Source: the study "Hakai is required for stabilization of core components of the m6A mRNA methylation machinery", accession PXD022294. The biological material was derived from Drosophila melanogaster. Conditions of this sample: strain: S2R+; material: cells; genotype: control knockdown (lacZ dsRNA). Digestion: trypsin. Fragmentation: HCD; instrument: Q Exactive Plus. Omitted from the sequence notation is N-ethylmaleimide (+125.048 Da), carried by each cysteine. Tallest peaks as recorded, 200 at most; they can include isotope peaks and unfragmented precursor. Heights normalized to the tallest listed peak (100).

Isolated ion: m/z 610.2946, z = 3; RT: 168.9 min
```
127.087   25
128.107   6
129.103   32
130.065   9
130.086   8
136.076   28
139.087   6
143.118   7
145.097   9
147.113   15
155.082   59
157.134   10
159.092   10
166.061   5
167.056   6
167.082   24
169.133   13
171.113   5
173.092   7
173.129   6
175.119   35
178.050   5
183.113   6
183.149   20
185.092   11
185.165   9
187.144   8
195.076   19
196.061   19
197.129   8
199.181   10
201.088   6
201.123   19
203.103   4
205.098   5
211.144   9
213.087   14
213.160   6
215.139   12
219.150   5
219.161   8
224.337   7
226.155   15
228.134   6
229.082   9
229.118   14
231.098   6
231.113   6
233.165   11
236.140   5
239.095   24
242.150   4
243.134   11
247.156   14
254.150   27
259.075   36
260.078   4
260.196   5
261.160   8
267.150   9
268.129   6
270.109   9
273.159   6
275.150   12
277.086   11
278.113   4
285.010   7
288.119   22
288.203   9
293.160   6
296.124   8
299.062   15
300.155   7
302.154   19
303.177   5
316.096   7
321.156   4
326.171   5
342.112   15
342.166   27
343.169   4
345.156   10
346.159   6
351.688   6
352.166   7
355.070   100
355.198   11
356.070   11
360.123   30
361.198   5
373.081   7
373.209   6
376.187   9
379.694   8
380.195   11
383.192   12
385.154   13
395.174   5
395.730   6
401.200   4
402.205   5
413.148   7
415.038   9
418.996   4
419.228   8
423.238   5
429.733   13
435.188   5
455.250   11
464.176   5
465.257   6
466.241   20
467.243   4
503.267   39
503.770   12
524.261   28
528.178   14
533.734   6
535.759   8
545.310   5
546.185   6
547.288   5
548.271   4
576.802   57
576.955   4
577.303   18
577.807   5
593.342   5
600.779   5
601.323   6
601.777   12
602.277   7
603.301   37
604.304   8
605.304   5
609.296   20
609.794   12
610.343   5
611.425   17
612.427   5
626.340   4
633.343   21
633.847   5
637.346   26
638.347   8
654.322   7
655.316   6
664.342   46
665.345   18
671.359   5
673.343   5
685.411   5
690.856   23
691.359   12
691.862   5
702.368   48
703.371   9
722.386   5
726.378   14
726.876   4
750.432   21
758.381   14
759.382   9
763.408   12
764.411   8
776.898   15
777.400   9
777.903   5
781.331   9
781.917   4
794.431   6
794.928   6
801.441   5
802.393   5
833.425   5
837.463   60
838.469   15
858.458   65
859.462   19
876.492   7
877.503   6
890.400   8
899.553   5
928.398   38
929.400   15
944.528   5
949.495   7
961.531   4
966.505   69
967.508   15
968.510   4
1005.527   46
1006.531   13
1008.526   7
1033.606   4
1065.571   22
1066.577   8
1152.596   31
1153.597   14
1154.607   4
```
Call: EM[Oxidation]TADIFFGVVHYQR
Confidence: very strong, 99%
Chemical formula: C83H121N21O24S; Calculated monoisotopic mass: 1827.8614 Da; Precursor mass error: +0.3 ppm; Intensity explained: 33%; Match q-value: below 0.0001; Protein: DNA-directed RNA polymerase I subunit RPA2 (Polr1B, P20028)
Matched peaks: 136.076 -> imm(Y), 175.119 -> y_1, 213.087 -> b_2-CH4SO, 259.075 -> b_2-H2O, 260.078 -> b_2-H2O 13C, 270.109 -> int(TAD-H2O), 277.086 -> b_2, 288.119 -> int(TAD), 300.155 -> int(ADI), 302.154 -> y_4 2+, 303.177 -> y_2, 351.688 -> y_5 2+, 352.166 -> int(FFG), 360.123 -> b_3-H2O, 376.187 -> int(DIF), 401.200 -> int(TADI), 429.733 -> y_7 2+, 466.241 -> y_3, 467.243 -> y_3 13C, 503.267 -> y_8 2+, 503.770 -> y_8 2+ 13C, 546.185 -> b_5-H2O, 576.802 -> y_9 2+, 577.303 -> y_9 2+ 13C, 577.807 -> y_9 2+ 13C2, 603.301 -> y_4, 604.304 -> y_4 13C, 605.304 -> y_4 13C2, 633.343 -> y_10 2+, 633.847 -> y_10 2+ 13C, 690.856 -> y_11 2+, 691.359 -> y_11 2+ 13C, 691.862 -> y_11 2+ 13C2, 702.368 -> y_5, 703.371 -> y_5 13C, 726.378 -> y_12 2+, 726.876 -> y_12 2+ 13C, 776.898 -> y_13 2+, 777.400 -> y_13 2+ 13C, 777.903 -> y_13 2+ 13C2, 801.441 -> y_6, 858.458 -> y_7, 859.462 -> y_7 13C, 1005.527 -> y_8, 1006.531 -> y_8 13C, 1152.596 -> y_9, 1153.597 -> y_9 13C, 1154.607 -> y_9 13C2